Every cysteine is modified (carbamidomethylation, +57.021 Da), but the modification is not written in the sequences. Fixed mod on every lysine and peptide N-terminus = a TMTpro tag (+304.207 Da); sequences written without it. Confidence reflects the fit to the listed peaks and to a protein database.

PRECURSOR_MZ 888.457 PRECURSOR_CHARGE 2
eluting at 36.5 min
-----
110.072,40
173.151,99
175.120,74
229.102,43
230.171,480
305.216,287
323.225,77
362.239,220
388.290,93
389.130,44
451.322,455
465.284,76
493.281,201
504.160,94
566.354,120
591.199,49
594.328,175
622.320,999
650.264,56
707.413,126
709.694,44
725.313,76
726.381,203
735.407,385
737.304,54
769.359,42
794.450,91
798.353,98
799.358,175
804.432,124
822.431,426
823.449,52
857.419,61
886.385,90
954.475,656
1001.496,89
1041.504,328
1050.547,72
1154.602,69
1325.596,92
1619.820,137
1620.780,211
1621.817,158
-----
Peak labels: 229.10 [internal-PM] | 305.22 [intact tag] | 362.24 [b1] | 451.32 [y1] | 465.28 [a2] | 493.28 [b2] | 504.16 [internal-PMCD] | 566.35 [y2] | 594.33 [a3] | 622.32 [b3] | 707.41 [a4] | 726.38 [y3] | 735.41 [b4] | 794.45 [a5] | 804.43 [b5-18] | 822.43 [b5] | 857.42 [y4] | 954.48 [y5] | 1041.50 [y6] | 1050.55 [b7] | 1154.60 [y7] | 1325.60 [b9]
Top hit: GMEISPMCDK (prob. 99%)
PTMs: only the fixed ones | Backbone bonds with an ion: 9 of 9 | Neutral mass: 1774.899 Da | Order not fixed by the main ion series: none

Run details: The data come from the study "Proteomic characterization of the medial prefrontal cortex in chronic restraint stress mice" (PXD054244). Organism(s): Mus musculus. Sample details: material: medial prefrontal cortex. The sample was digested using trypsin. Instrument used: Orbitrap Fusion Lumos.